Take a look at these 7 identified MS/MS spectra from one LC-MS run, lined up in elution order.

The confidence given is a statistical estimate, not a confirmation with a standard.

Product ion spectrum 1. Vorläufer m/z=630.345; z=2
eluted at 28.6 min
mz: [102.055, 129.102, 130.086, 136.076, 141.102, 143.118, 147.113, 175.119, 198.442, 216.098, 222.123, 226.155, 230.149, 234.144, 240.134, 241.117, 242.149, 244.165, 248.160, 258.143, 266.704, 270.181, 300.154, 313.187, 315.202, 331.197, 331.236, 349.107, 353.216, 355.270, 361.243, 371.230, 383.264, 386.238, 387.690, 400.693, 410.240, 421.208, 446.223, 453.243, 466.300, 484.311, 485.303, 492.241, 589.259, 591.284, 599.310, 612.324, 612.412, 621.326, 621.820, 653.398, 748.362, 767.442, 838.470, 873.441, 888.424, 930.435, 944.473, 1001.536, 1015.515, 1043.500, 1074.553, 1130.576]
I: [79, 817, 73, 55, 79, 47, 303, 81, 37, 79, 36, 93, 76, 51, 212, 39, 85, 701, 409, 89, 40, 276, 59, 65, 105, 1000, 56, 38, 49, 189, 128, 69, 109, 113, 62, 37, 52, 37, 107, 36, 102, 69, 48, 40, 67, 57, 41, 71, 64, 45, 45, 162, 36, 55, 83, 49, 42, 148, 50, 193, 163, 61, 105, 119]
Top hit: KEYANPAVAAPK at M+1 (confidence 0.99)
Calculated mass: 1257.6717 Da
Fragment ions: immonium E 102.055 | y1-H2O 129.102 | y1-NH3 130.086 | immonium Y 136.076 | y1 147.113 | y2-H2O 226.155 | a2 230.149 | b2-H2O 240.134 | b2-NH3 241.117 | AVA internal 242.149 | y2 244.165 | b2 258.143 | AVAA internal 313.187 | y3 315.202 | y4 386.238 | b7++ 387.690 | PAVAA internal 410.240 | b3 421.208 | y5 485.303 | b4 492.241 | b5-NH3 589.259 | precursor-NH3++ 621.326 | y7 653.398 | y8 767.442 | y9 838.470 | b8 873.441 | b9 944.473 | y10 1001.536 | b10 1015.515 | y11 1130.576

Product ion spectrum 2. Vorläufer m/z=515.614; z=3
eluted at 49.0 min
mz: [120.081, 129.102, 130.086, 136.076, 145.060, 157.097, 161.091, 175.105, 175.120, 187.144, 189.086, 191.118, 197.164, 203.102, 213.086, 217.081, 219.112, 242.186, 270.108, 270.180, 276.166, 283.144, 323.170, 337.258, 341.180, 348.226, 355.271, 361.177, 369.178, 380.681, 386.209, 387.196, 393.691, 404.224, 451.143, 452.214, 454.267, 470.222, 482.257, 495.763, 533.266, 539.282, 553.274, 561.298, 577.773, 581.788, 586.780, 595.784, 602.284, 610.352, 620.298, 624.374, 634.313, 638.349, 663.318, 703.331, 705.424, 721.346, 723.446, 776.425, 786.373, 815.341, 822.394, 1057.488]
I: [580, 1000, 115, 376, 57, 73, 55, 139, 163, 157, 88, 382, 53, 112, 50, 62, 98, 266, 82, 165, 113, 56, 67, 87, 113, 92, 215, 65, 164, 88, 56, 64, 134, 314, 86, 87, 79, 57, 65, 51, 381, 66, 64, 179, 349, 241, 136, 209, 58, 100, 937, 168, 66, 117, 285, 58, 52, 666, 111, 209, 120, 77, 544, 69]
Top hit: LKLPN(+0.98)GVTTSEQTR (confidence 0.95)
Calculated mass: 1543.8206 Da
Protein: Ferredoxin--nitrite reductase, chloroplastic (Mp_3g24720, A0AAF6B4F9)
Fragment ions: GV-CO internal 129.102 | GV internal 157.097 | TS-CO internal 161.091 | y1 175.120 | TS internal 189.086 | TT internal 203.102 | PN(+0.98) internal 213.086 | SE internal 217.081 | b2 242.186 | PN(+0.98)G internal 270.108 | y2 276.166 | b3-H2O 337.258 | b3 355.271 | y6++ 361.177 | PN(+0.98)GV internal 369.178 | y3-NH3 387.196 | y3 404.224 | b9-H2O++ 454.267 | PN(+0.98)GVT internal 470.222 | y4 533.266 | y11-H2O++ 586.780 | y11++ 595.784 | y5-H2O 602.284 | y5 620.298 | b6 624.374 | y6-H2O 703.331 | b7-H2O 705.424 | y6 721.346 | b7 723.446 | y7 822.394

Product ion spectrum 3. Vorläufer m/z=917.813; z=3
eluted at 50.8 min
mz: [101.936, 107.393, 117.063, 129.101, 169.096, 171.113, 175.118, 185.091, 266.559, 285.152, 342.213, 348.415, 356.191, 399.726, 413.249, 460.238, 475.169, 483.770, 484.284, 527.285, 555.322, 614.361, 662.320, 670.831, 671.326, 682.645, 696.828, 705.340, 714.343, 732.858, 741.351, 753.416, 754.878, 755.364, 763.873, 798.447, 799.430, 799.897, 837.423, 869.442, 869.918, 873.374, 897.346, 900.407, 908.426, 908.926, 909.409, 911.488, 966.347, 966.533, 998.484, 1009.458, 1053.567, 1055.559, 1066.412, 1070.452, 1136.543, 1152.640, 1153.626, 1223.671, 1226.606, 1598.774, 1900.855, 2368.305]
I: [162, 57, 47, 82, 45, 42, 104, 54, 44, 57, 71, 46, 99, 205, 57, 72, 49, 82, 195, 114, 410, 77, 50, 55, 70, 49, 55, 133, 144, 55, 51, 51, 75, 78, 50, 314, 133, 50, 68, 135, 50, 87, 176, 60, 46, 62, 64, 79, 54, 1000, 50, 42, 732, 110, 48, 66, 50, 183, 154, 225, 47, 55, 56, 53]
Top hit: KAAAAAAPTSASNNNSVAVSPAPSPAATVR at M+2 (confidence 0.98)
Calculated mass: 2748.4155 Da
Protein: MalT-like TPR region domain-containing protein (AXG93_4295s1260, A0A176WC15)
Fragment ions: AP internal 169.096 | VA internal 171.113 | y1 175.118 | SP internal 185.091 | b4 342.213 | y8++ 399.726 | b5 413.249 | y10++ 483.770 | b6 484.284 | y11++ 527.285 | b7 555.322 | y6 614.361 | b15-NH3++ 662.320 | b15++ 670.831 | b15++ isotope 671.326 | b16-H2O++ 705.340 | b16++ 714.343 | b9 753.416 | b17-H2O++ 754.878 | b17-NH3++ 755.364 | b17++ 763.873 | y8 798.447 | b11 911.488 | y10 966.533 | y11 1053.567 | y12 1152.640 | y13 1223.671 | b14 1226.606

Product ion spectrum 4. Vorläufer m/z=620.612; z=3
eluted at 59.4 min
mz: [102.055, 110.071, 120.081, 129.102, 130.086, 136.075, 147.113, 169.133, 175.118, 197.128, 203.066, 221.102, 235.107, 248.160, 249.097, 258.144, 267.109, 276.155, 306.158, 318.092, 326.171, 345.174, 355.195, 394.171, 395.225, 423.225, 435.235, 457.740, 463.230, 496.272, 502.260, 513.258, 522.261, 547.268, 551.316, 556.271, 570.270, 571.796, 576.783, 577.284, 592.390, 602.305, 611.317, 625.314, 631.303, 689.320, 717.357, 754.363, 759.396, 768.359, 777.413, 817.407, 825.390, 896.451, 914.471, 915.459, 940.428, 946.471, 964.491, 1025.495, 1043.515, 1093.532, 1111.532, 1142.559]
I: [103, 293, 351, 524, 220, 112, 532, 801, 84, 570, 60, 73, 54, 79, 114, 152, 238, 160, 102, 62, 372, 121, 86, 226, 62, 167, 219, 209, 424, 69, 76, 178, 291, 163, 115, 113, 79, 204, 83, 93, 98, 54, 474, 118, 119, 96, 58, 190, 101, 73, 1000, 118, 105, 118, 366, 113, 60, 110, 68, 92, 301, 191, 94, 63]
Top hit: ALHM(+15.99)TFSDDAEETFTK at M+1 (confidence 0.95)
Calculated mass: 1857.8091 Da
Fragment ions: immonium E 102.055 | immonium H 110.071 | immonium F 120.081 | y1-H2O 129.102 | y1-NH3 130.086 | y1 147.113 | y2 248.160 | y3 395.225 | y4 496.272 | b5 570.270 | y5 625.314 | y6 754.363 | y7 825.390 | y8 940.428

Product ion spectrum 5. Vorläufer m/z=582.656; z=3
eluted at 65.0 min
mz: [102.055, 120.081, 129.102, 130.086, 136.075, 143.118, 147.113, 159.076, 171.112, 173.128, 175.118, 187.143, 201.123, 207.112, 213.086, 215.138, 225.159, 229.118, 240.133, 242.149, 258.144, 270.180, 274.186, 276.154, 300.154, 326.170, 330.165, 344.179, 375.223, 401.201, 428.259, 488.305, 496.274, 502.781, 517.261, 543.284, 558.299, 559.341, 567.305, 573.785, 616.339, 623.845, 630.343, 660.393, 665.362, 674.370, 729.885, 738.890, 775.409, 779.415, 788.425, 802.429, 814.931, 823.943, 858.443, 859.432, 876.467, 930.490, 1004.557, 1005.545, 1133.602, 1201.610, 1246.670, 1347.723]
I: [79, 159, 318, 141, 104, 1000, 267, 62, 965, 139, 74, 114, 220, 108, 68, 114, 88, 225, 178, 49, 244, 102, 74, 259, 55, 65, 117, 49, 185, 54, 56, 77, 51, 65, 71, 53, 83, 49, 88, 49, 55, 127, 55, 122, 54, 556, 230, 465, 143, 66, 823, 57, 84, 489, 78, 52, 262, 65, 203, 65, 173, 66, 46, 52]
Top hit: VAVETLEKTDTALVEK (confidence 0.99)
Calculated mass: 1744.9458 Da
Protein: transketolase (AXG93_3340s1130, A0A176VV86)
Cleavage: one end was not made by the enzyme
Fragment ions: immonium E 102.055 | y1-H2O 129.102 | y1-NH3 130.086 | a2 143.118 | y1 147.113 | b2 171.112 | TL-CO internal 187.143 | VE-CO internal 201.123 | TL internal 215.138 | VE internal 229.118 | y2-H2O 258.144 | b3 270.180 | y2 276.154 | AVE internal 300.154 | ETL-H2O internal 326.170 | VET internal 330.165 | ETL internal 344.179 | y3 375.223 | AVET internal 401.201 | y4 488.305 | y9++ 502.781 | y10-H2O++ 558.299 | y5 559.341 | y10++ 567.305 | y11++ 623.845 | y6 660.393 | y12-H2O++ 665.362 | y12++ 674.370 | y13-H2O++ 729.885 | y13++ 738.890 | y7 775.409 | y14-H2O++ 779.415 | y14++ 788.425 | y15-H2O++ 814.931 | y15++ 823.943 | y8-NH3 859.432 | y8 876.467 | y9 1004.557 | y10 1133.602 | y12 1347.723

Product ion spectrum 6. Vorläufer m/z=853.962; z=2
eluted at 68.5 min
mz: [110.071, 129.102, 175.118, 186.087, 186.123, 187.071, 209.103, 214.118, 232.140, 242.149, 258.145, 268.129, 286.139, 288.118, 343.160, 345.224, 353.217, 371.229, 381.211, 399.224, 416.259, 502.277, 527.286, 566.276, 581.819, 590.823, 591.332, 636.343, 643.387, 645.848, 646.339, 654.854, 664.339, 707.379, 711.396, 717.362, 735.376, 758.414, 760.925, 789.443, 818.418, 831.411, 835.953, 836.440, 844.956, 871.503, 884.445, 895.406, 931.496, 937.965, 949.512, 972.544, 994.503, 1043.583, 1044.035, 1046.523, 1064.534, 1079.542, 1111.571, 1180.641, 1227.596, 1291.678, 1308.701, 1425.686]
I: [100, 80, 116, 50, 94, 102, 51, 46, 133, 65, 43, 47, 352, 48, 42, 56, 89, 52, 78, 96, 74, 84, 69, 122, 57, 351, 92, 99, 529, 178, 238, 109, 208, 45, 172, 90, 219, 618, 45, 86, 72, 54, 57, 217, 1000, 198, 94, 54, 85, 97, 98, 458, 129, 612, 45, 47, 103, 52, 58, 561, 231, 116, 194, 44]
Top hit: EGVIQHATIN(+0.98)NLAIGR (confidence 0.99)
Calculated mass: 1705.9111 Da
Fragment ions: immonium H 110.071 | y1 175.118 | b2 187.071 | HA internal 209.103 | y2 232.140 | IQ internal 242.149 | a3 258.145 | b3-H2O 268.129 | b3 286.139 | IN(+0.98)N internal 343.160 | y3 345.224 | a4 371.229 | b4-H2O 381.211 | b4 399.224 | y4 416.259 | b5 527.286 | y11-H2O++ 581.819 | y11++ 590.823 | a6 636.343 | y6 643.387 | y12-H2O++ 645.848 | b12++ 646.339 | y12++ 654.854 | b6 664.339 | a7 707.379 | y13++ 711.396 | b7-H2O 717.362 | b7 735.376 | y7 758.414 | y14++ 760.925 | y15++ 789.443 | b8-H2O 818.418 | precursor-H2O++ 844.956 | y8 871.503 | b9-H2O 931.496 | b9 949.512 | y9 972.544 | y10 1043.583 | b10-H2O 1046.523 | b10 1064.534 | y11 1180.641 | y12 1308.701

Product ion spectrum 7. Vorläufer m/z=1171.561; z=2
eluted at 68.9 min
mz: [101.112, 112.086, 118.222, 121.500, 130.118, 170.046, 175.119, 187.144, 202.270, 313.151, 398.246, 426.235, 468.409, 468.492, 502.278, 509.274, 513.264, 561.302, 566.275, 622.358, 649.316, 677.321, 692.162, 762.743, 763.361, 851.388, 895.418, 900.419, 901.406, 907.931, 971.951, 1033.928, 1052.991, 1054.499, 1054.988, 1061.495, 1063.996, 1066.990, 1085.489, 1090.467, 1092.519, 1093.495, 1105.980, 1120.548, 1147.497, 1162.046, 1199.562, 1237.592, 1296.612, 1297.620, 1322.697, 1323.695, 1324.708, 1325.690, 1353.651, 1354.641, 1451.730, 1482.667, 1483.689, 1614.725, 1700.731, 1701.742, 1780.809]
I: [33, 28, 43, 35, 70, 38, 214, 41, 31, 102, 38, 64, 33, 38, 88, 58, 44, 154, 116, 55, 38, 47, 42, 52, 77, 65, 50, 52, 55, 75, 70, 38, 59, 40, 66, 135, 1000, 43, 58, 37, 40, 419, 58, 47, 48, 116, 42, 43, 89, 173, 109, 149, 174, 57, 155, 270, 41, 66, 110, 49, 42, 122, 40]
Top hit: TLPSGALSMEGPPTTHSDTGIDR at M+2 (confidence 0.90)
Calculated mass: 2339.1063 Da
Protein: Uncharacterized protein (AXG93_673s1050, A0A176WI98)
Fragment ions: immonium R-NH3 112.086 | y1 175.119 | a2 187.144 | PSGA internal 313.151 | PSGAL internal 426.235 | b6-H2O 509.274 | PSGALS internal 513.264 | y5 561.302 | b7-H2O 622.358 | y13++ 677.321 | y7 763.361 | y8 900.419 | y21-H2O++ 1054.499 | y21-NH3++ 1054.988 | y10-NH3 1085.489 | precursor-NH3++ 1162.046 | y11 1199.562 | y12 1296.612 | y12 isotope 1297.620 | y13 1353.651 | y14 1482.667 | y16 1700.731 | y16 isotope 1701.742

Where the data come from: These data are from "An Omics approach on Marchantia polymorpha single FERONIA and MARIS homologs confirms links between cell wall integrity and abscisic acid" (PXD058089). The sample material stems from Marchantia polymorpha. Thalli with rhizoids ground, urea/DTT extraction, chloroform-methanol precipitation, trypsin digest; pooled library SCX StageTip fractionation; EASY-nLC 1200 C18 nanoLC, Q Exactive Plus, data-dependent Top15 HCD. Recorded for this sample: run type: fraction series; material: thallus with rhizoids; pooled conditions: Tak-1, Tak-2, Mpfer-1, Mpmri-1; extract: strong cation exchange fractionation; fraction: SCX fraction 7. Protease: trypsin. These are HCD spectra acquired on Q Exactive Plus.